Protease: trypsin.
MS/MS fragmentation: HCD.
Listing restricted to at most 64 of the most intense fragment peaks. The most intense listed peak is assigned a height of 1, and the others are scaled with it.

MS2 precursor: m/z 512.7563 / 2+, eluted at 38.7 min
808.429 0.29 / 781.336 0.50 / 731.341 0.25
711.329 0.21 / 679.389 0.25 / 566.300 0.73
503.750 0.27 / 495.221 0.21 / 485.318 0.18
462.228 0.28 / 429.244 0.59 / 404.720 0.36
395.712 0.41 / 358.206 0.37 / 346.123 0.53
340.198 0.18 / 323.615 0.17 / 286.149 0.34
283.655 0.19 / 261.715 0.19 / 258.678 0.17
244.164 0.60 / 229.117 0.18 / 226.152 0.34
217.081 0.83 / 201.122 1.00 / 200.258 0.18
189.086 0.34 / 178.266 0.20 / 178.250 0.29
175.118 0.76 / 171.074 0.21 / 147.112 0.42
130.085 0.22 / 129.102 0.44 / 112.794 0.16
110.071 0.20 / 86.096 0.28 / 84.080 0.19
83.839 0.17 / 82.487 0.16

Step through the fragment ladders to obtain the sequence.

Precursor record: m/z 512.7563 | charge 2+ | neutral mass 1023.498 Da.

The y-ion series, read from the C-terminus, with a start of 19.018 (water plus a proton):
y1 147.112: +128.094 = K
y2 244.164: +97.052 = P
y3 358.206: +114.042 = N
y4 429.244: +71.038 = A
y5 566.300: +137.056 = H
y6 679.389: +113.089 = L/I
y7 808.429: +129.040 = E
Remaining mass between the last y ion and MH+: 216.08 = possibly C + L/I, or D + T, or E + S (order not shown)

b series, N-terminal residue first, counted from a proton (1.007):
b2 217.081: +216.074 = possibly C + L/I, or D + T, or E + S (order not shown)
b3 346.123: +129.042 = E
b? 781.336: +435.213 = a gap of unknown composition
From the final b ion to the full peptide (MH+, water subtracted): 225.16 = possibly K + P (order not shown)

Combined: <gap 216.074>ELHANPK. These steps give only the mass of each gap. L is written for L/I.

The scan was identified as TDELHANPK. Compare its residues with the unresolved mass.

TD weighs 216.075, for the gap of 216.074.
Its calculated mass is 1023.499 Da, and the precursor gives 1023.498.

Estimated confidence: 99%
Annotated peaks: 84.08 immonium K-NH3, 86.10 immonium L/I, 110.07 immonium H, 129.10 y1-H2O, 130.09 y1-NH3, 147.11 y1, 189.09 a2, 217.08 b2, 226.15 y2-H2O, 244.16 y2, 283.66 y5^2, 340.20 y6^2, 346.12 b3, 358.21 y3, 395.71 y7-H2O^2, 404.72 y7^2, 429.24 y4, 462.23 y8^2, 495.22 int. DELH, 503.75 p-H2O^2, 566.30 y5, 679.39 y6, 781.34 b7, 808.43 y7